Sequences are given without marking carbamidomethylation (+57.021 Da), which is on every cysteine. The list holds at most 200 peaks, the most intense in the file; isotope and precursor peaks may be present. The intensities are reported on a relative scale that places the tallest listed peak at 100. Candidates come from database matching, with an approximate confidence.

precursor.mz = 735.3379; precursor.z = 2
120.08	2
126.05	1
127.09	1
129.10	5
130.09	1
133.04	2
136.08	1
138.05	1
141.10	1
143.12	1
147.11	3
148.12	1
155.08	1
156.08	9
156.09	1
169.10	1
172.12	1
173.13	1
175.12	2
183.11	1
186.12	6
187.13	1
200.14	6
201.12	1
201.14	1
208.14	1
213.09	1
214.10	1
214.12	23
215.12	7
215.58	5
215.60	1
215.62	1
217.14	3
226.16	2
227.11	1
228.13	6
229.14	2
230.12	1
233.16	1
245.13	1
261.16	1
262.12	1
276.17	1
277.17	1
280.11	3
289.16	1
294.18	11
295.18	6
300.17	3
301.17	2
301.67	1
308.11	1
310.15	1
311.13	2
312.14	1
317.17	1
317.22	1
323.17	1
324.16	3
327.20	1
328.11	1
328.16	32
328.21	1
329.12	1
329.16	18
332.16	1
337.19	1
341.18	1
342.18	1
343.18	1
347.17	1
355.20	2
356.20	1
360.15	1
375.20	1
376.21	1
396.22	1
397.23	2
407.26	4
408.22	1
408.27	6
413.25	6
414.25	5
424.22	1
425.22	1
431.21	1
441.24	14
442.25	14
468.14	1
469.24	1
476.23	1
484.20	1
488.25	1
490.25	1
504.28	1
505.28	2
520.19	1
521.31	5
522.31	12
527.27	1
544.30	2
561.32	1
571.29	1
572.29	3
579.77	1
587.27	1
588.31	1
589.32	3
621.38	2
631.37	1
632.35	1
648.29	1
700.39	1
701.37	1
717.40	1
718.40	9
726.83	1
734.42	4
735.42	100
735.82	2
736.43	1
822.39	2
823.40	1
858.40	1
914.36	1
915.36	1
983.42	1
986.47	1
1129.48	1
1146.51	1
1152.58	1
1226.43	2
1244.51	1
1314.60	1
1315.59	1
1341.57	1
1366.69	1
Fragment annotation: imm(F) at 120.08; imm(C(cam)) at 133.04; y1 at 156.08; b2-H2O at 208.14; b2 at 226.16; y2 at 227.11; b3-H2O at 323.17; y3 at 324.16; b3 at 341.18; y4 at 484.20; b4 at 488.25; b5 at 648.29; precursor-NH3 2+ at 726.83; y7 at 822.39; y7 iso1 at 823.40; b7 at 858.40; b8 at 986.47; y9 at 1129.48; b9 at 1146.51; y10 at 1244.51; b11 at 1314.60; y11 at 1341.57
Peptide call: KPDFCPLQCPAH - 90%
Formula: C64H96N18O18S2 | Precursor error: +1.4 ppm | Explained intensity: 8% | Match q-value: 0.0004 | Precursor neutral mass: 1468.661 Da | Termini: one end was not made by the enzyme | Stretches of unproven order: P6-L7

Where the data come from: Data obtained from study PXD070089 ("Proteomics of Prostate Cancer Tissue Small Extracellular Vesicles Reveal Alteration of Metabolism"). The biological source of the sample is Mus musculus. Sample details: material: prostate tissue small extracellular vesicles; extract: ultracentrifugation with iodixanol density cushion. The enzyme used for digestion was trypsin. The mass spectrometer used was Q Exactive HF, with HCD as the fragmentation method.